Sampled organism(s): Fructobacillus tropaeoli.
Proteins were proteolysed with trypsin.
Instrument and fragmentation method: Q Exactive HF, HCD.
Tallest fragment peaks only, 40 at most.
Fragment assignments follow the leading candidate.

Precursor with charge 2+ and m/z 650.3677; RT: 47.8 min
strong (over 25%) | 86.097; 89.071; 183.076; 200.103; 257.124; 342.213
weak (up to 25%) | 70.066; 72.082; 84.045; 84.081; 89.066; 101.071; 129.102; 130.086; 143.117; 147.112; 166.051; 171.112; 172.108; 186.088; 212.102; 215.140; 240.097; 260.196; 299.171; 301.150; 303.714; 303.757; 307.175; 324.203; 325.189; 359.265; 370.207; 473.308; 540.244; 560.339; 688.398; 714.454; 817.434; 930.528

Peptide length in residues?
12 residues in total.

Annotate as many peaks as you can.
- y1 +K, 147.112
- y2 +L, 260.196
- y3 +V, 359.265
- y4 +N, 473.308
- y5 +S, 560.339
- y6 +Q, 688.398
- y7 +E, 817.434
- y8 +I, 930.528
- b2 +AQ, 200.103
- b3 +G, 257.124
- b4 +I, 370.207
- y1-H2O, 129.102
- y1-NH3, 130.086
- b2-NH3, 183.076
- b3-NH3, 240.097
- a2, 172.108
- a4, 342.213
- int. GI-CO, 143.117
- int. GI, 171.112
- int. QG, 186.088
- int. QGI, 299.171
- int. SNV, 301.150
- imm V, 72.082
- imm E-H2O, 84.045
- imm K-NH3, 84.081
- imm L/I, 86.097
- imm Q, 101.071

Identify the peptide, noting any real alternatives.
AQGIIEQSNVLK, high, 99%